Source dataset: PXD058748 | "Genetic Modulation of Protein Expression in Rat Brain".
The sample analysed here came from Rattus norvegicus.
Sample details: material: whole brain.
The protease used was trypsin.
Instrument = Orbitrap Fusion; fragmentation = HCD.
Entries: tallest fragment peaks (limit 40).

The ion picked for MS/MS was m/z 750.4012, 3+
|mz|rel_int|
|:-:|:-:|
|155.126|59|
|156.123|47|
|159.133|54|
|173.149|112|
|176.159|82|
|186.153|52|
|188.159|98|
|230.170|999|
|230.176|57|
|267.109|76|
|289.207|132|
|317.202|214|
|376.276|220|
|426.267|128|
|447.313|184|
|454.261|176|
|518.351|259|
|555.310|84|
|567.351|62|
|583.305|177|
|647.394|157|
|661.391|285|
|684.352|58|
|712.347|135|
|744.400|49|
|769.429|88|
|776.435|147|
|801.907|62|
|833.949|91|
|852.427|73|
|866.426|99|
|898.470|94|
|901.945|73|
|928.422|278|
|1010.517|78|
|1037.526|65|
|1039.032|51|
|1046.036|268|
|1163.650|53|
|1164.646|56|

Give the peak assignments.
| m/z | ion |
|---|---|
| 376.276 | y1 +K[+229.1629] |
| 447.313 | y2 +A |
| 518.351 | y3 +A |
| 647.394 | y4 +E |
| 776.435 | y5 +E |
| 567.351 | y6^2 +K[+229.1629] |
| 661.391 | y8^2 +ST |
| 769.429 | y10^2 +TD |
| 833.949 | y11^2 +E |
| 898.470 | y12^2 +E |
| 317.202 | b1 +[+229.1629]-S |
| 454.261 | b2 +H |
| 583.305 | b3 +E |
| 712.347 | b4 +E |
| 928.422 | b6 +TD |
| 801.907 | b10^2 |
| 866.426 | b11^2 +E |
| 901.945 | b12^2 +A |
| 289.207 | a1 |
| 426.267 | a2 |
| 555.310 | a3 |
| 684.352 | a4 |
| 744.400 | parent-H2O^3 |
| 267.109 | internal HE |
| 230.170 | tag ion |

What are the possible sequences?
[+229.1629]-SHEETDSTK[+229.1629]EEAAK[+229.1629]
Estimated confidence: 99%
Alternatives: none found

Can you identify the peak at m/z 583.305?
You are looking at b3 at m/z 583.305, which corresponds to the first 3 residues (SHE), charge 1+.

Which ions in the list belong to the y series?
y1, y2, y3, y4, y5, y6, y8, y10, y11 and y12.